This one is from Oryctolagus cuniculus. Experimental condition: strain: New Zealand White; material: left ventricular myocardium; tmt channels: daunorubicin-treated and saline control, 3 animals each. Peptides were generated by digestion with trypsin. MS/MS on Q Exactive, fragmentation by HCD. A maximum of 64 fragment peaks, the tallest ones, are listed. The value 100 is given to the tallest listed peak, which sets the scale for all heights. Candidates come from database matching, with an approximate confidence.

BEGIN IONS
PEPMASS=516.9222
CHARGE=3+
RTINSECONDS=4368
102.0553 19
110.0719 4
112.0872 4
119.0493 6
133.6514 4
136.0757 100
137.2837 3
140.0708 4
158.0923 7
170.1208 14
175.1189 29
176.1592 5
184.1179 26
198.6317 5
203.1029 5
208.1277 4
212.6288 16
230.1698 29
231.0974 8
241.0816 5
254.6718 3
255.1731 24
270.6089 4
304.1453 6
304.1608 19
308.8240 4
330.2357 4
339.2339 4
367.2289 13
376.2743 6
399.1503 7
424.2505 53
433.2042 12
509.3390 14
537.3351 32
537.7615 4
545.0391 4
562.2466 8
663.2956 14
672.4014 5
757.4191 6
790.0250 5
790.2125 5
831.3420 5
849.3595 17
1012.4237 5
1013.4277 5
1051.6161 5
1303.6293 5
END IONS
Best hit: [TMT6plex]-HGLYGETEEER
Confidence in the match: confident
Modifications: a TMT 6/10/11-plex tag on the N-terminus; Molecular formula: C63[13C]4H102N17[15N]O24; Mass error: +1.9 ppm; Matched intensity: 77%; Backbone bonds with an ion: 10 of 10; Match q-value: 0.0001; Protein match: Glutathione S-transferase (GSTM3, A0A5F9DL83); Protein's organism: Oryctolagus cuniculus; Measured neutral mass: 1547.745 Da
Ion assignments: 175.12 [y1] | 304.16 [y2] | 433.20 [y3] | 562.25 [y4] | 663.30 [y5] | 849.36 [y7] | 1012.42 [y8] | 367.23 [b1] | 184.12 [b1^2+] | 424.25 [b2] | 212.63 [b2^2+] | 537.34 [b3] | 757.42 [b5] | 158.09 [y1-17] | 831.34 [y7-18] | 339.23 [a1] | 509.34 [a3] | 203.10 [internal ET-28] | 231.10 [internal ET] | 102.06 [immonium E] | 110.07 [immonium H] | 112.09 [immonium R-17] | 136.08 [immonium Y] | 230.17 [cleaved tag] | 1013.43 [y8 M+1]